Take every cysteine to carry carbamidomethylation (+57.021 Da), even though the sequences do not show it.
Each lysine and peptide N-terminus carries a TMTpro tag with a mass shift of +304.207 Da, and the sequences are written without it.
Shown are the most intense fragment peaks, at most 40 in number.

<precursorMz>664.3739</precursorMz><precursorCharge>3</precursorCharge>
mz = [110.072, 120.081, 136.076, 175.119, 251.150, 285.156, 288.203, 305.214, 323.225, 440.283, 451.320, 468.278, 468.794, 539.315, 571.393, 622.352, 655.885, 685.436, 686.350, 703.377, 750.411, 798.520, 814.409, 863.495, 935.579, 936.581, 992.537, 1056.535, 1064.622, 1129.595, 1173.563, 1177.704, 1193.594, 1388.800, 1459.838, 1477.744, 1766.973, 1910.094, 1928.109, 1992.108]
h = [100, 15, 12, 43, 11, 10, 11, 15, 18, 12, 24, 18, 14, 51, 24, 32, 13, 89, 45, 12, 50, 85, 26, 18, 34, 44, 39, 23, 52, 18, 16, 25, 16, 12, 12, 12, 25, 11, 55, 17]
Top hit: YAM[Oxidation]QLEHLNGILLR - very strong
PTMs: oxidation on M3; Molecular formula: C83[13C]7H148N22[15N]2O24S; Share of listed intensity explained: 77%; Cleavages seen: 12 of 13; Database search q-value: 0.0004; Protein: Keratin, type I cytoskeletal 18 (KRT18, A0A9F2R497); Protein positions: 323-336; Species: Python bivittatus; Precursor neutral mass: 1990.100 Da
Ion assignments: imm. H 110.072, imm. Y 136.076, y1+ 175.119, internal-HL 251.150, internal-LNG 285.156, y2+ 288.203, intact tag 305.214, a1+ 440.283, b1+ 468.278, b2+ 539.315, y5+ 571.393, b3-CH4SO+ 622.352, y6+ 685.436, b3+ 686.350, b4-CH4SO+ 750.411, y7+ 798.520, b4+ 814.409, b5-CH4SO+ 863.495, y8+ 935.579, b6-CH4SO+ 992.537, b6+ 1056.535, y9+ 1064.622, b7-CH4SO+ 1129.595, y10+ 1177.704, b7+ 1193.594, y12-CH4SO+ 1388.800, y13-CH4SO+ 1459.838, b10+ 1477.744

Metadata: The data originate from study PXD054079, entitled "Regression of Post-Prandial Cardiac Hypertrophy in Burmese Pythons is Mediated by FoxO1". The sample was prepared from Python bivittatus. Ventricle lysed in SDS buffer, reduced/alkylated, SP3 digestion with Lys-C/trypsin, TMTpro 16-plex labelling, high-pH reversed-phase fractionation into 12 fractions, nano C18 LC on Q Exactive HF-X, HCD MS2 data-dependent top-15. Recorded for this sample: material: heart ventricle tissue; mixed: pooled feeding timepoints (TMT multiplex). Proteolysis was carried out with trypsin. Analysis was carried out on Q Exactive HF-X. Fragment m/z values are singly charged equivalents where a charge could be assigned, and as recorded otherwise.